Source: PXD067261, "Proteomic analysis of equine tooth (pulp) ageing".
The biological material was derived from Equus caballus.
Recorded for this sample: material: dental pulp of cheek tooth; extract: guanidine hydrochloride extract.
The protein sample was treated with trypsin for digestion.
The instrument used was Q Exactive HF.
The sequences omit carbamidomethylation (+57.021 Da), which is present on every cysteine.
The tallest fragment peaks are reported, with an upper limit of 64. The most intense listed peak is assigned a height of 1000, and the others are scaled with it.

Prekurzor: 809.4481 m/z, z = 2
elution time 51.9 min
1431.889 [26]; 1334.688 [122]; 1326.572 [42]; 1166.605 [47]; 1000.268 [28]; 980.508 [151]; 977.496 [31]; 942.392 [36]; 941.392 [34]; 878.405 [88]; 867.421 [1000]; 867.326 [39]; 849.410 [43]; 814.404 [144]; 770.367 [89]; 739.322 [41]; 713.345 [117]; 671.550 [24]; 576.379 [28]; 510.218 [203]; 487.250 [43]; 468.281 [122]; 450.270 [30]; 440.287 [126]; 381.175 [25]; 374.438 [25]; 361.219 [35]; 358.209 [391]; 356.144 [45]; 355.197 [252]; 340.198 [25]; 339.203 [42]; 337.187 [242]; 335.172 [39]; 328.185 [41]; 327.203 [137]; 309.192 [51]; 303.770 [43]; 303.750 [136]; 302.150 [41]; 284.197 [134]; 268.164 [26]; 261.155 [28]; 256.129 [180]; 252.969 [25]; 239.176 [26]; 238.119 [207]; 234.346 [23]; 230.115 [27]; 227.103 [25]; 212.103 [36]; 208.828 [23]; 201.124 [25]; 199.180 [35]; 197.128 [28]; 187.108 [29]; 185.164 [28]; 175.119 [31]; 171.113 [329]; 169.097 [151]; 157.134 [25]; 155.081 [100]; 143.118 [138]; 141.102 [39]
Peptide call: VAIPASVLPGPEEPGGK (prob. 99%)
Mods: none; Molecular formula: C73H120N18O23; Monoisotopic mass: 1616.8774 Da; Bonds covered: 10 of 16; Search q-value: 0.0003; Source protein: Nestin (NES, F6YXF3); Order taken from the database: V1-A2, P4-A5, S6-V7, P11-E12, G15-K17
Peak assignments: y3 261.155; y4 358.209; y5 487.250; y7 713.345; y8 770.367; y9 867.421; y10 980.508; y12 1166.605; y14 1334.688; b2 171.113; b3 284.197; y2-NH3 187.108; y4-H2O 340.198; y9-H2O 849.410; a2 143.118; PA-CO internal 141.102; PG internal 155.081; PA internal 169.097; PGG internal 212.103; PE internal 227.103; PAS-H2O internal 238.119; PAS internal 256.129; LPG internal 268.164; PASV internal 355.197; PEE internal 356.144; PGPE internal 381.175; PASVL internal 468.281; PGPEE internal 510.218